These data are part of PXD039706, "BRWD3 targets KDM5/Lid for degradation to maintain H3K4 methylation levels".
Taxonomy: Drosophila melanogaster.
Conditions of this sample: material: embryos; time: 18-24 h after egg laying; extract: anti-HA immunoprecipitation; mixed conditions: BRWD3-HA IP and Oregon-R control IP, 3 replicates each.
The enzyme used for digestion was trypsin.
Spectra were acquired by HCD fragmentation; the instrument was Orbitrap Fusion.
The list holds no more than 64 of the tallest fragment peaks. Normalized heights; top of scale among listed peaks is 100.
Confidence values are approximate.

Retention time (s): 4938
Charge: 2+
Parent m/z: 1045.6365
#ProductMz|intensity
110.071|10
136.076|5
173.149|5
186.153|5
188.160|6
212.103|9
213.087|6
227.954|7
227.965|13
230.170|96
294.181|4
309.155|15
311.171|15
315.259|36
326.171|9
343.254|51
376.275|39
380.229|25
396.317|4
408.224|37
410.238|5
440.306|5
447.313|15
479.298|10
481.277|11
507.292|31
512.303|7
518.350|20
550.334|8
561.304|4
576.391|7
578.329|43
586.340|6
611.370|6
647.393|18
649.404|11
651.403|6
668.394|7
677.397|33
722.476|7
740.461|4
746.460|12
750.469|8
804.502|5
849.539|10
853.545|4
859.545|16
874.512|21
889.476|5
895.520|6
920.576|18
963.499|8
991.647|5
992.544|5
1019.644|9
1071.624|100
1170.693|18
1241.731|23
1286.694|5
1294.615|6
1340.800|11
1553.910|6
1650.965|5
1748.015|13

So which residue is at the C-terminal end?
Lysine (K).

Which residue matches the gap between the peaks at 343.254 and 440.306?
Peak-to-peak difference 97.052; matches proline (P), residue mass 97.053.

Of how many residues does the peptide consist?
The peptide is 16 residues long.

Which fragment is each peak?
376.28 [y1]; 447.31 [y2]; 518.35 [y3]; 647.39 [y4]; 746.46 [y5]; 859.55 [y6]; 1071.62 [y8]; 1170.69 [y9]; 1241.73 [y10]; 1340.80 [y11]; 1553.91 [y13]; 1650.97 [y14]; 1748.02 [y15]; 874.51 [y15²⁺]; 343.25 [b1]; 440.31 [b2]; 651.40 [b4]; 750.47 [b5]; 849.54 [b6]; 920.58 [b7]; 1019.64 [b8]; 315.26 [a1]; 722.48 [a5]; 991.65 [a8]; 212.10 [int(PN)]; 213.09 [int(PD)]; 309.16 [int(PPN)]; 311.17 [int(PNV)]; 326.17 [int(PDL)]; 408.22 [int(PPNV)]; 410.24 [int(PNVV)]; 481.28 [int(PNVVA)]; 507.29 [int(PPNVV)]; 578.33 [int(PPNVVA)]; 230.17 [whole tag]

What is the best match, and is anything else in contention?
* (tmt)-LPPNVVAVPDLVEAAK(tmt) 0.99

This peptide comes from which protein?
Glycerol-3-phosphate dehydrogenase [NAD(+)], cytoplasmic (Gpdh1, P13706), residues 70 to 85.

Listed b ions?
b1, b2, b4, b5, b6, b7 and b8.

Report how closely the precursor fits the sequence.
From the calculated m/z, 1045.6349, an error of +1.5 ppm follows.

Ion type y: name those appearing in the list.
y1, y2, y3, y4, y5, y6, y8, y9, y10, y11, y13, y14 and y15.